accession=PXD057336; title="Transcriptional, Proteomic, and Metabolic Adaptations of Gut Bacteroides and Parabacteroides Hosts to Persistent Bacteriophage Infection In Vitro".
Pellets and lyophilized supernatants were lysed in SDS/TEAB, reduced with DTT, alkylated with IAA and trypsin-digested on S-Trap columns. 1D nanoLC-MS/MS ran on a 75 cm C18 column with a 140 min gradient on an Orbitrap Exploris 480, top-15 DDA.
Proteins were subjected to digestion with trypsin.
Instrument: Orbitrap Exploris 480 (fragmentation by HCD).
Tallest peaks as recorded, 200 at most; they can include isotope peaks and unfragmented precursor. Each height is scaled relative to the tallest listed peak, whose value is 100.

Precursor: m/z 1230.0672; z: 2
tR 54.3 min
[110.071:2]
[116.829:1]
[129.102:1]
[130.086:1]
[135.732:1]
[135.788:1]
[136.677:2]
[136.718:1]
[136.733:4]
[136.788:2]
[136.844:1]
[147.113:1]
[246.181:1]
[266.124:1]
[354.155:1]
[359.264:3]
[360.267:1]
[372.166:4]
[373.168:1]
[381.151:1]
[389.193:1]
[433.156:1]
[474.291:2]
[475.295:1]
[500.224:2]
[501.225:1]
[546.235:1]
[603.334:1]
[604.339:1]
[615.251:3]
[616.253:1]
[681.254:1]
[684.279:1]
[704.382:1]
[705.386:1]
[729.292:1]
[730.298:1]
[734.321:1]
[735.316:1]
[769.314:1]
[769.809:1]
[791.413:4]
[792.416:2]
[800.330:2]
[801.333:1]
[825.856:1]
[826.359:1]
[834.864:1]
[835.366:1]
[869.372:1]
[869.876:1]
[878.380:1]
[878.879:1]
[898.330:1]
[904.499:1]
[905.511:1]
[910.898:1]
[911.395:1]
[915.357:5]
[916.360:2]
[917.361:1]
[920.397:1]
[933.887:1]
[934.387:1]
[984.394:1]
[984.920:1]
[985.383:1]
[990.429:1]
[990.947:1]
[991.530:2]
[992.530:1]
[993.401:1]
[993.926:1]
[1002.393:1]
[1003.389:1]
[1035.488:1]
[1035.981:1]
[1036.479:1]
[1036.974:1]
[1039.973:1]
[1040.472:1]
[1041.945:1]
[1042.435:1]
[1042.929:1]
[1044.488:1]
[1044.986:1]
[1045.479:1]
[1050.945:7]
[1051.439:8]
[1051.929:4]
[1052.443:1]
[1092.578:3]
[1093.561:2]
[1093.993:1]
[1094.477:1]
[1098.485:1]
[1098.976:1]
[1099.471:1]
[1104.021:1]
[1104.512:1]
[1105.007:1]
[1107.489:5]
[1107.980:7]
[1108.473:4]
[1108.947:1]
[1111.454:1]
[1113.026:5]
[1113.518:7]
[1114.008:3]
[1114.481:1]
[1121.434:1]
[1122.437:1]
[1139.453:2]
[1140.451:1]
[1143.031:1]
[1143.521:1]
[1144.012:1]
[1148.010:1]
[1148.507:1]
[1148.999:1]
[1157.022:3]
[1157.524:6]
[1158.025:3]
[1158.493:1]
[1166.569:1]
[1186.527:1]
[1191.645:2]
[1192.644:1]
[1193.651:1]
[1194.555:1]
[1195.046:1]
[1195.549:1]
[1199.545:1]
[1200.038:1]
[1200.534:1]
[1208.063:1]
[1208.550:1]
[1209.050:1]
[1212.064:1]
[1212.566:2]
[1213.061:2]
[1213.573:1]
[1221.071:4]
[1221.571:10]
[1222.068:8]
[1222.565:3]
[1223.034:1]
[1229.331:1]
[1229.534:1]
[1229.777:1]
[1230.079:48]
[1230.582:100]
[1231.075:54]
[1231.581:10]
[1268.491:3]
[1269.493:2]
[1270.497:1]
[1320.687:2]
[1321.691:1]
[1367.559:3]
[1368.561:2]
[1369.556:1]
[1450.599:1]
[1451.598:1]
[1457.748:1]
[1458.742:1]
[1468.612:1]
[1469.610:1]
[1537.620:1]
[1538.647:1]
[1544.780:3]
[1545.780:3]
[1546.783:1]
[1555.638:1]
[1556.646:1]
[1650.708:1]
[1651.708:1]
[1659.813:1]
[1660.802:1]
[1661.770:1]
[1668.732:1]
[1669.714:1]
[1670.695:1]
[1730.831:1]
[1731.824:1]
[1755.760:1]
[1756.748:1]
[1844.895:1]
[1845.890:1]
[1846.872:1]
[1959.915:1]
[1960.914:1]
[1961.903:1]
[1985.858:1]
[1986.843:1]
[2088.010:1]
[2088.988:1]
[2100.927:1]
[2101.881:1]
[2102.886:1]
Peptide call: AYHQDNADSHEVTSLSTEDLVK
Reliability: 0.99
Modifications: none | Elemental formula: C103H159N29O41 | Calculated mass: 2458.1248 Da | Precursor error: -2.0 ppm | Backbone bonds with an ion: 21 of 21 | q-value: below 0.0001 | Measured neutral mass: 2458.120 Da | Stretches of unproven order: none
Ion assignments:
147.11,y1 +K
246.18,y2 +V
359.26,y3 +L
474.29,y4 +D
603.33,y5 +E
704.38,y6 +T
791.41,y7 +S
904.50,y8 +L
991.53,y9 +S
1092.58,y10 +T
1191.65,y11 +V
1320.69,y12 +E
1457.75,y13 +H
1544.78,y14 +S
1659.81,y15 +D
1730.83,y16 +A
1844.90,y17 +N
1959.92,y18 +D
1044.49,y19++ +Q
1113.03,y20++ +H
1194.56,y21++ +Y
372.17,b3 +AYH
500.22,b4 +Q
615.25,b5 +D
729.29,b6 +N
800.33,b7 +A
915.36,b8 +D
1002.39,b9 +S
1139.45,b10 +H
1268.49,b11 +E
1367.56,b12 +V
684.28,b12++
1468.61,b13 +T
1555.64,b14 +S
1668.73,b15 +L
834.86,b15++
1755.76,b16 +S
878.38,b16++
1985.86,b18 +TE
1050.95,b19++ +D
1107.49,b20++ +L
1157.02,b21++ +V
129.10,y1-H2O
130.09,y1-NH3
1035.49,y19-H2O++
1035.98,y19-NH3++
1104.02,y20-H2O++
1104.51,y20-NH3++
354.16,b3-H2O
898.33,b8-NH3
1121.43,b10-H2O
1450.60,b13-H2O
1537.62,b14-H2O
769.31,b14-H2O++
1650.71,b15-H2O
825.86,b15-H2O++
826.36,b15-NH3++
869.37,b16-H2O++
920.40,b17-NH3++
984.92,b18-NH3++
1042.44,b19-NH3++
1098.49,b20-H2O++
1148.01,b21-H2O++
1148.51,b21-NH3++
1111.45,a10
1221.07,precursor-H2O++
266.12,HQ internal
381.15,HQD internal
433.16,STED internal
110.07,Imm-H
360.27,y3 iso1
373.17,b3 iso1
475.30,y4 iso1
501.23,b4 iso1
604.34,y5 iso1
616.25,b5 iso1
705.39,y6 iso1
730.30,b6 iso1
792.42,y7 iso1
801.33,b7 iso1
835.37,b15++ iso1
869.88,b16-H2O++ iso1
878.88,b16++ iso1
916.36,b8 iso1
917.36,b8 iso2
992.53,y9 iso1
1003.39,b9 iso1
1036.48,y19-NH3++ iso1
1036.97,y19-NH3++ iso2
1042.93,b19-NH3++ iso1
1044.99,y19++ iso1
1045.48,y19++ iso2
1051.44,b19++ iso1
1105.01,y20-NH3++ iso1
1113.52,y20++ iso1
1122.44,b10-H2O iso1
1140.45,b10 iso1
1149.00,b21-NH3++ iso1
1157.52,b21++ iso1
1158.03,b21++ iso2
1192.64,y11 iso1
1193.65,y11 iso2
1195.05,y21++ iso1
1195.55,y21++ iso2
1221.57,precursor-H2O++ iso1
1222.07,precursor-H2O++ iso2
1222.57,precursor-H2O++ iso3
1269.49,b11 iso1
1270.50,b11 iso2
1321.69,y12 iso1
1368.56,b12 iso1
1369.56,b12 iso2
1451.60,b13-H2O iso1
1458.74,y13 iso1
1469.61,b13 iso1
1545.78,y14 iso1
1546.78,y14 iso2
1556.65,b14 iso1
1651.71,b15-H2O iso1
1731.82,y16 iso1
1756.75,b16 iso1
1845.89,y17 iso1
1960.91,y18 iso1
1961.90,y18 iso2